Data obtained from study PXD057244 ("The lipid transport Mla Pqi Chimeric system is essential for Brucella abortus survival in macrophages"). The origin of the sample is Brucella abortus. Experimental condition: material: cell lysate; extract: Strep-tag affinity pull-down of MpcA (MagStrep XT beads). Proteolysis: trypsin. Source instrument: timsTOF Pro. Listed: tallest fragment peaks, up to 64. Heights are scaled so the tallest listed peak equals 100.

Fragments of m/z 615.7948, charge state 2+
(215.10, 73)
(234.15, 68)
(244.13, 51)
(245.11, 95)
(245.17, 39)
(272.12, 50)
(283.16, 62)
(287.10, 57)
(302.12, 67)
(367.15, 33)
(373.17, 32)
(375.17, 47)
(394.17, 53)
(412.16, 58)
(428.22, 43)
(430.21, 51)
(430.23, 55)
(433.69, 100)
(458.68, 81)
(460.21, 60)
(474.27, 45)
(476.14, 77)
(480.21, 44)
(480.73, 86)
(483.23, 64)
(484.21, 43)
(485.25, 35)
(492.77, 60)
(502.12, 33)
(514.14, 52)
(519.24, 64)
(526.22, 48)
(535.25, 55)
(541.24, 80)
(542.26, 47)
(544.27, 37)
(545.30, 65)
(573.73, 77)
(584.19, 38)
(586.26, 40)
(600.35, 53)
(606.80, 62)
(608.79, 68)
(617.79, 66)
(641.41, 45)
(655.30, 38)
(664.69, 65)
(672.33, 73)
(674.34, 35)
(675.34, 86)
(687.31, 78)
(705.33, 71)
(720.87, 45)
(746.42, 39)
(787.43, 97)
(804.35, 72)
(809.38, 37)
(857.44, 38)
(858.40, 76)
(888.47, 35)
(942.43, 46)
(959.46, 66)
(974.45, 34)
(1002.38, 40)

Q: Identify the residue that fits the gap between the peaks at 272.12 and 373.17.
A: gap=101.05; residue=threonine (T); residue mass=101.05

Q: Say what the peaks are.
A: 245.11 y2, 430.23 y4, 544.27 y5, 672.33 y6, 858.40 y7, 959.46 y8, 272.12 b3, 373.17 b4, 687.31 b6, 542.26 b10^2+, 655.30 y6-17, 942.43 y8-17, 541.24 b5-18, 244.13 a3, 428.22 int. QNGK

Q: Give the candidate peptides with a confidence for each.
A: GDVTWQNGKPE, secure, 99%